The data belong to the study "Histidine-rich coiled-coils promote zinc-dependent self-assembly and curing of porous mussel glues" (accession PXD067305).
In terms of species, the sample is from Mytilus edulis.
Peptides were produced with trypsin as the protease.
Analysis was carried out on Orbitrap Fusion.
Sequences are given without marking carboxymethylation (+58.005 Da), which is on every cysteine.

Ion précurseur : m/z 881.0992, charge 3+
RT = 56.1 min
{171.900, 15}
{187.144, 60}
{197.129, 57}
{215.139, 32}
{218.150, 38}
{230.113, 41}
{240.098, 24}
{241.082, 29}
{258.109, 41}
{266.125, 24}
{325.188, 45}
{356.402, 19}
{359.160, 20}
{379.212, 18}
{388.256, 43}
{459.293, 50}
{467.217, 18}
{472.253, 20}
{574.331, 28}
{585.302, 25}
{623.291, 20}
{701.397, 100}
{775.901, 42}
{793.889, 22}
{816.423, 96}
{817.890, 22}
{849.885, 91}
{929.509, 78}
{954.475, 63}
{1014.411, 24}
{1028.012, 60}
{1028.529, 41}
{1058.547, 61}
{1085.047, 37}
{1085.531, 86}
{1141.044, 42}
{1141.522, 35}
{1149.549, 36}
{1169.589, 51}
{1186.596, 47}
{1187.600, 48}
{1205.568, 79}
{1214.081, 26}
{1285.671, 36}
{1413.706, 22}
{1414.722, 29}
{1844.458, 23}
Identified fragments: y2 (218.15) | y4 (388.26) | y5 (459.29) | y8 (701.40) | y9 (816.42) | y10 (929.51) | y11 (1058.55) | y12 (1186.60) | y13 (1285.67) | y15 2+ (775.90) | y18 2+ (954.48) | y19 2+ (1028.01) | y20 2+ (1085.05) | y21 2+ (1149.55) | b2 (215.14) | y12-NH3 (1169.59) | y12-NH3 2+ (585.30) | y21-NH3 2+ (1141.04) | b2-H2O (197.13) | b3-H2O (325.19) | a2 (187.14) | internal TQ (230.11) | internal QE-H2O (240.10) | internal QE (258.11) | internal HQ (266.13) | internal TQE (359.16) | y12 13C (1187.60)
Call: LTQENFDLQ[Deamidated]HQVQELDGANAGLAK isolated at M+1 - 50% or LTQEN[Deamidated]FDLQ[Deamidated]HQVQELDGANAGLAK - 25% or LTQEN[Deamidated]FDLQHQ[Deamidated]VQELDGANAGLAK - 10%
Protein match: Paramyosin (MEDL_24660, A0A8S3RM96) | Organism: Mytilus edulis